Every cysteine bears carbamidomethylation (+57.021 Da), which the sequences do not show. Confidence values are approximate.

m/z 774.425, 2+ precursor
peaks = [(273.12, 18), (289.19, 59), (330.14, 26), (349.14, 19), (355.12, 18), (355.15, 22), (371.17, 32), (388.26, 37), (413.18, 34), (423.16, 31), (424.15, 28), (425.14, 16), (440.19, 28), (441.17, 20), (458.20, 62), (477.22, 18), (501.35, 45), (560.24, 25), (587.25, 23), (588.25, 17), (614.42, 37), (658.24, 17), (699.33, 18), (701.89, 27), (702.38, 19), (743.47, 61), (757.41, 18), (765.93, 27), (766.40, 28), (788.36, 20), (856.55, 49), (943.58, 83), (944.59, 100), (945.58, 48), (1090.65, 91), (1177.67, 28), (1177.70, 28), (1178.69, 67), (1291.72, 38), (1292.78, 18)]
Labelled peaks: [(289.19, "y3"), (330.14, "int QNS"), (371.17, "b4"), (388.26, "y4"), (440.19, "b5-H2O"), (441.17, "b5-NH3"), (458.20, "b5"), (501.35, "y5"), (587.25, "b6-H2O"), (588.25, "b6-NH3"), (614.42, "y6"), (701.89, "y13-NH3 2+"), (743.47, "y7"), (765.93, "precursor-NH3 2+"), (788.36, "b8-NH3"), (856.55, "y8"), (943.58, "y9"), (1090.65, "y10"), (1177.67, "y11"), (1291.72, "y12")]
Shortlist:
1. AGQNSFSLELLVAAK (99%)
Mods: none
Formula: C69H114N18O22
Theoretical neutral mass: 1546.8355 Da
Explained intensity: 58%
Bond coverage: 10 of 14
Neutral mass: 1546.835 Da
Residues whose order the peaks leave open: A1-Q3, A13-K15

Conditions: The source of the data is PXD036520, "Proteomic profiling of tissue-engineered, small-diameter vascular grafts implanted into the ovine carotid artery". The sample is from Ovis aries. Protein digestion was performed with trypsin. The peptides were measured on timsTOF Pro.